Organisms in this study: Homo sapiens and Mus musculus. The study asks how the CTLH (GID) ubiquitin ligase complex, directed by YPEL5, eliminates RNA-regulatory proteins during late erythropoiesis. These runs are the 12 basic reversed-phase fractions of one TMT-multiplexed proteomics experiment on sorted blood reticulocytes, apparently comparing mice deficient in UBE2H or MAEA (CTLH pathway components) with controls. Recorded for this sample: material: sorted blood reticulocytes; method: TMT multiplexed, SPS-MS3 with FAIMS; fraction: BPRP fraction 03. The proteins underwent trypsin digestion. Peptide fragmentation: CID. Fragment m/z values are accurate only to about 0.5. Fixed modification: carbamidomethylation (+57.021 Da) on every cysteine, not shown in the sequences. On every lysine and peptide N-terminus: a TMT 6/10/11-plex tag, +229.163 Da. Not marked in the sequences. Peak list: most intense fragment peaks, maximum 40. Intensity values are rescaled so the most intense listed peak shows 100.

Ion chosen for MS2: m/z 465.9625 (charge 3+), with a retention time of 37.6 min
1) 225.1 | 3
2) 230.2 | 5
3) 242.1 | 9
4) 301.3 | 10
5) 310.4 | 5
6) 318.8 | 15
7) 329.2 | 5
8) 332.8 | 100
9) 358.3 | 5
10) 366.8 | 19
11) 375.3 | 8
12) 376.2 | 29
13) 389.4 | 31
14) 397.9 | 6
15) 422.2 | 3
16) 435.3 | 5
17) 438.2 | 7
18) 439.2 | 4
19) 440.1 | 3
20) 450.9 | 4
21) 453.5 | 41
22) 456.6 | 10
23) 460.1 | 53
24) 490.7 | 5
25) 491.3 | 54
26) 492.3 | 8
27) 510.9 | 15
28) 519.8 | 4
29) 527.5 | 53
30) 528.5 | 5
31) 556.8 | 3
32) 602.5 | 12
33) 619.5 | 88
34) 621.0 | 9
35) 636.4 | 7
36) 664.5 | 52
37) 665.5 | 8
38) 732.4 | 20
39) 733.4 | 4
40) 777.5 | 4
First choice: LFSSLRSK (70%) / LFSSLSRK (20%)
The order of two neighbouring residues is in doubt.
Measured neutral mass: 1394.866 Da
Annotated peaks (first sequence): 310.4 is y3^2+; 332.8 is b4^2+; 366.8 is y4^2+; 376.2 is y1; 389.4 is b5^2+; 453.5 is y6^2+; 460.1 is precursor-18^3+; 510.9 is b7^2+; 527.5 is y7^2+; 602.5 is y3-17; 619.5 is y3; 664.5 is b4; 665.5 is b4 iso1; 732.4 is y4; 733.4 is y4 iso1; 777.5 is b5